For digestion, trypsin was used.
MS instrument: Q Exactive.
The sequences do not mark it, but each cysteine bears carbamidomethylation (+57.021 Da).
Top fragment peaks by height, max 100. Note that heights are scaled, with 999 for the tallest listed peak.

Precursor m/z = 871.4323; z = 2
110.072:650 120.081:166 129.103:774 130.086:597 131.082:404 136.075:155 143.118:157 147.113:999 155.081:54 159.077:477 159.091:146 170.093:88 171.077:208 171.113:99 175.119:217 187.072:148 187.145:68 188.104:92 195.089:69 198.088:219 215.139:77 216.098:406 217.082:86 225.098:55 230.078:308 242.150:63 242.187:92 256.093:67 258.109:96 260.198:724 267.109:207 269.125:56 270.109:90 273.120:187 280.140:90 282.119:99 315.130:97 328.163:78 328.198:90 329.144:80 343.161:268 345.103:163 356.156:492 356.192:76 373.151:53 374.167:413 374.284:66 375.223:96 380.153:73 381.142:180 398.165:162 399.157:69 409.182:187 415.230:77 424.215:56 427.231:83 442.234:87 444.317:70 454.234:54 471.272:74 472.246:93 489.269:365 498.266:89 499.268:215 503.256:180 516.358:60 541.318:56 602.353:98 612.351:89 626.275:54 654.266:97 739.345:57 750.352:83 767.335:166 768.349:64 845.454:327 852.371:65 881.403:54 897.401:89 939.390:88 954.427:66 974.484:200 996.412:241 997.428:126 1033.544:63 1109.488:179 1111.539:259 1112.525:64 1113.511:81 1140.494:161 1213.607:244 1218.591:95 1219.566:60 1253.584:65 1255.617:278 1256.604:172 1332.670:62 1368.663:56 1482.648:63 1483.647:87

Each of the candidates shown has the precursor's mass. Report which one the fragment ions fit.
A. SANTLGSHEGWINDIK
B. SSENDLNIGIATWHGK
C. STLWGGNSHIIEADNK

A; SANTLGSHEGWINDIK. Counting the matched b and y ions gives 18 for A, 1 for B and 1 for C.

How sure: 0.99
Ion assignments:
y1: 147.113
y2: 260.198
y3: 375.223
y4: 489.269
y5: 602.353
y7: 845.454
y8: 974.484
y9: 1111.539
y11: 1255.617
b2: 159.077
b3: 273.120
b4: 374.167
b8: 768.349
b9: 897.401
b10: 954.427
b11: 1140.494
b12: 1253.584
b14: 1482.648
y1-H2O: 129.103
y1-NH3: 130.086
y2-H2O: 242.187
y4-NH3: 472.246
b3-NH3: 256.093
b4-H2O: 356.156
b8-H2O: 750.352
a2: 131.082
int. LG-CO: 143.118
int. LG: 171.113
int. EG: 187.072
int. TL-CO: 187.145
int. NT-CO: 188.104
int. NT-H2O: 198.088
int. TL: 215.139
int. NT: 216.098
int. SH: 225.098
int. ND: 230.078
int. HE: 267.109
int. GSH: 282.119
int. IND: 343.161
int. EGW: 373.151
imm H: 110.072
imm W: 159.091
b14 isotope: 1483.647